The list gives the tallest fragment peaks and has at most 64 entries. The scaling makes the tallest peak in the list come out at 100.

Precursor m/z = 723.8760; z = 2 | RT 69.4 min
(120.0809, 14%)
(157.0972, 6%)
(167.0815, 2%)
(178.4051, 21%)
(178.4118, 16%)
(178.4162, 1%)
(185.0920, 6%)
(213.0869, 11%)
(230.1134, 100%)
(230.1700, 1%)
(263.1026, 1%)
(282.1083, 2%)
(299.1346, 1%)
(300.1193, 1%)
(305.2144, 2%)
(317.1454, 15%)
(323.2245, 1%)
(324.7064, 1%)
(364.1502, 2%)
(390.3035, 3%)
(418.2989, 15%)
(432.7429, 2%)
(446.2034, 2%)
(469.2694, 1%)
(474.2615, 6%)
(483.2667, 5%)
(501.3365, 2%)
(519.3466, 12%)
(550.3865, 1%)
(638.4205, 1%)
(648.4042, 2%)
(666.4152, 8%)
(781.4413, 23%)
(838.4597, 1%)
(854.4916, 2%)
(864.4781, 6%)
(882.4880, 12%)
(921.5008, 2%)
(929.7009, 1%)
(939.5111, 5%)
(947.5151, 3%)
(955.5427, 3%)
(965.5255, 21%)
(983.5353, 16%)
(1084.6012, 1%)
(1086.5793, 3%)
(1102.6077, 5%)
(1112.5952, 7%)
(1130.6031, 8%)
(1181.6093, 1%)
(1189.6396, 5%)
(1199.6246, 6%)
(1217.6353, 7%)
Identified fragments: y2+ +PN (230.11) | y3+ +S (317.15) | b1+ +(tmtpro)-L (418.30) | b2+ +T (519.35) | b3+ +F (666.42) | b4+ +D (781.44) | b5+ +T (882.49) | b6+ +T (983.54) | b7+ +F (1130.60) | b8+ +S (1217.64) | y2-NH3+ (213.09) | y3-H2O+ (299.13) | y3-NH3+ (300.12) | y4-H2O+ (446.20) | b2-H2O+ (501.34) | b3-H2O+ (648.40) | b5-H2O+ (864.48) | b6-H2O+ (965.53) | b7-H2O+ (1112.60) | b8-H2O+ (1199.62) | a1+ (390.30) | a3+ (638.42) | a5+ (854.49) | a6+ (955.54) | a7+ (1102.61) | a8+ (1189.64) | internal SP-CO (157.10) | internal SP-H2O (167.08) | internal SP (185.09) | internal FD (263.10) | internal TFD (364.15) | imm F (120.08) | cleaved tag (305.21)
Best candidate: (tmtpro)-LTFDTTFSPN
Assignment confidence: 0.99
PTMs: a TMTpro tag on the N-terminus | Elemental formula: C60[13C]7H100N12[15N]2O21 | Mass error: +0.8 ppm | Bond coverage: 8 of 9 | Protein: Non-selective voltage-gated ion channel VDAC2 (VDAC2, P45880) | Position in protein: 108-117 | Protein's organism: Homo sapiens | Measured neutral mass: 1445.737 Da

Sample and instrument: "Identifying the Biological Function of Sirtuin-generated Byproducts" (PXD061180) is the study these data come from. Taxon: Homo sapiens. Conditions of this sample: strain: HCT116; material: cell lysate; extract: soluble fraction after 48-58 °C heat gradient; multiplexed treatments: water control, O-acetyl-ADP-ribose, ADP-ribose, nicotinamide, NAD, AMP (1 mM each). The enzyme used for digestion was trypsin. Instrument and fragmentation method: Orbitrap Fusion Lumos, HCD.